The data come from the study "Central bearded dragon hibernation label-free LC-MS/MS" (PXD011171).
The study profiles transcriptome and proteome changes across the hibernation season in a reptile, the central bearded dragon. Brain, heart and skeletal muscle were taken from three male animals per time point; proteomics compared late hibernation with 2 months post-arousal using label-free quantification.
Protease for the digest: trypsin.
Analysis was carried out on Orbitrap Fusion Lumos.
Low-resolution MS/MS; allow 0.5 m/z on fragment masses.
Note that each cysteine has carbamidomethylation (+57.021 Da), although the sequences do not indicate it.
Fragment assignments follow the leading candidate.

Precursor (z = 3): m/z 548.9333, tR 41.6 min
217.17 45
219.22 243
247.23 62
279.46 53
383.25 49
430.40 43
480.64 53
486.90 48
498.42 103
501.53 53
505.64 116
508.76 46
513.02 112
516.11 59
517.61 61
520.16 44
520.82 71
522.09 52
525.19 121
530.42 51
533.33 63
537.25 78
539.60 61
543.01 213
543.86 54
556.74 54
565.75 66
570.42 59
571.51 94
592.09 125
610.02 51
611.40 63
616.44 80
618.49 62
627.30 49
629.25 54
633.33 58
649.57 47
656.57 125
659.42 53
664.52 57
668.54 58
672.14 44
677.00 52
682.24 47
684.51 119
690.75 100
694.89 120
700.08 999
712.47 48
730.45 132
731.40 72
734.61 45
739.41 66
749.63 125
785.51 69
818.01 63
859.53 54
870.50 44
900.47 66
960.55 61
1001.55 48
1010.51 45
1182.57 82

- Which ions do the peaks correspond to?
  y5 (627.30); y9 (1010.51); y9^2 (505.64); y11 +GD (1182.57); y11^2 (592.09); y12^2 +E (656.57); y13^2 +S (700.08); y14^2 +V (749.63); b2 +FV (247.23); b5 +SEG (520.16); y13-H2O^2 (690.75); a2 (219.22); p-H2O^3 (543.01)

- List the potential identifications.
  * FVSEGDGGRLKTESY, probability 0.99

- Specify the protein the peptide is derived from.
  Programmed cell death protein 4 (PDCD4, A0ABM5G1Y6), residues 493 to 507.

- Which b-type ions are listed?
  b2 and b5.

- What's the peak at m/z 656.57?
  The ion y12^2 gives the peak at m/z 656.57; it corresponds to the last 12 residues (EGDGGRLKTESY), charge 2+.